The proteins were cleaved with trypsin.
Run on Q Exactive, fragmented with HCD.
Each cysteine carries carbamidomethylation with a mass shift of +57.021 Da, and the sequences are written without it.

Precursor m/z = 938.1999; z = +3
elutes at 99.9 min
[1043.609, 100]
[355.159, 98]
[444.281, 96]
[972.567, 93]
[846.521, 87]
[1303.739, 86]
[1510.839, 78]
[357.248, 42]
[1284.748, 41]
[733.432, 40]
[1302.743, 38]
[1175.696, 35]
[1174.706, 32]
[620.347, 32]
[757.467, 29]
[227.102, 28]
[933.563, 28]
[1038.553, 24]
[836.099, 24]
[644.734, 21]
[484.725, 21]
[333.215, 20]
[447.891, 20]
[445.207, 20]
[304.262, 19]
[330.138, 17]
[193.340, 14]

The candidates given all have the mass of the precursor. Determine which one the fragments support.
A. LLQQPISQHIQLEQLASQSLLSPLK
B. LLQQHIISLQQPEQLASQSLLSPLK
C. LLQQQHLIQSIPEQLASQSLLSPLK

Best fit: B
b and y ions that find a matching peak: 6 for A, 13 for B and 8 for C.

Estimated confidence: confident
Fragment ions:
int PE	227.10
int QPE	355.16
y3	357.25
y4	444.28
b5	620.35
b6	733.43
y7	757.47
b7	846.52
b8	933.56
y9	972.57
y10	1043.61
b10	1174.71
y12	1284.75
b11	1302.74
y14	1510.84